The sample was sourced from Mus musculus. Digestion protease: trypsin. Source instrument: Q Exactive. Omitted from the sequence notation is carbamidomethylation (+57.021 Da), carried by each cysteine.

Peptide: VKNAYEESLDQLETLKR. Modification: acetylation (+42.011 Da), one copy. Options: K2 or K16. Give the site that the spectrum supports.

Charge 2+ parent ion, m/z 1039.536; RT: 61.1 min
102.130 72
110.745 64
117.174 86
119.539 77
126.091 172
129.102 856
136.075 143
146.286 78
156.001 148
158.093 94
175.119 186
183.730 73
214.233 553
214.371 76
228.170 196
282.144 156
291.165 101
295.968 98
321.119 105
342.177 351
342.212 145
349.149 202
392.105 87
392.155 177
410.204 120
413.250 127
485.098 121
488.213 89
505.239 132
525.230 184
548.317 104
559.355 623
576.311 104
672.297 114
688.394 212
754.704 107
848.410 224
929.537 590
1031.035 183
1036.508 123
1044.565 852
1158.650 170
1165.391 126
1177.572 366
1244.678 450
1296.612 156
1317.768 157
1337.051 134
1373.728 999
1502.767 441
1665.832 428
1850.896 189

The modification is located at K16, i.e. VKNAYEESLDQLETLK[Acetyl]R. Evidence: y4 at 559.355, y8 at 1044.565 and y11 at 1373.728. Fits K16. Does not fit K2.

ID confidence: 0.99
Labelled peaks:
ion	m/z
imm K(ac)-NH3	126.09
imm Y	136.08
y1-NH3	158.09
y1	175.12
b2	228.17
b3	342.21
internal-NAY	349.15
b4	413.25
a5	548.32
y4	559.36
b5	576.31
y5	688.39
y7	929.54
p-NH3^2	1031.04
y8	1044.57
y10	1244.68
y11	1373.73
y12	1502.77
y13	1665.83
y15	1850.90